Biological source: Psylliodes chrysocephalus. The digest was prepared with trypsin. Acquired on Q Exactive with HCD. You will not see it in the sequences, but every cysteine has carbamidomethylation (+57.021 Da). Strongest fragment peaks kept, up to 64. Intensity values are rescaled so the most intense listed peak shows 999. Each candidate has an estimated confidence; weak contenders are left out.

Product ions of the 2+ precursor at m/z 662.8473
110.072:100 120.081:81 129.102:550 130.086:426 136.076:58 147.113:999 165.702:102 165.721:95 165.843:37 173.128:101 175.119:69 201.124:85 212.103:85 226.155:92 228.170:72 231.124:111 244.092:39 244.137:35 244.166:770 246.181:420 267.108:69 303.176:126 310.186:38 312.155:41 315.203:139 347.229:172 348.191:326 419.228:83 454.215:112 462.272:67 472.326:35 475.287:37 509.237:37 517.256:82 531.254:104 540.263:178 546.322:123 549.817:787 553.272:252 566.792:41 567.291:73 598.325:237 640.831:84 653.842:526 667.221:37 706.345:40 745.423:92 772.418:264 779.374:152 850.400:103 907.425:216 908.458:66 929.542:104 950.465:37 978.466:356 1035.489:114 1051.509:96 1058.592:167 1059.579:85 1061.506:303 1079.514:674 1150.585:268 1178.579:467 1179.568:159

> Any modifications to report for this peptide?
Yes, it is modified: cyclisation to pyroglutamate on the N-terminus.

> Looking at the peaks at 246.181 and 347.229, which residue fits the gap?
Spacing 101.048 -> threonine (T), residue mass 101.048.

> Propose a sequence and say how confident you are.
[Gln->pyro-Glu]-QDIGRPEAGATVK
Confidence in the match: firm, 99%

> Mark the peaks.
147.113 (y1); 246.181 (y2); 347.229 (y3); 475.287 (y5); 546.322 (y6); 772.418 (y8); 549.817 (y11(2+)); 553.272 (b5); 779.374 (b7); 850.400 (b8); 907.425 (b9); 454.215 (b9(2+)); 978.466 (b10); 1079.514 (b11); 540.263 (b11(2+)); 1178.579 (b12); 129.102 (y1-18); 130.086 (y1-17); 228.170 (y2-18); 598.325 (y12-18(2+)); 1061.506 (b11-18); 531.254 (b11-18(2+)); 312.155 (a3); 950.465 (a10); 1051.509 (a11); 1150.585 (a12); 653.842 (precursor-18(2+)); 173.128 (int TV-28); 201.124 (int TV)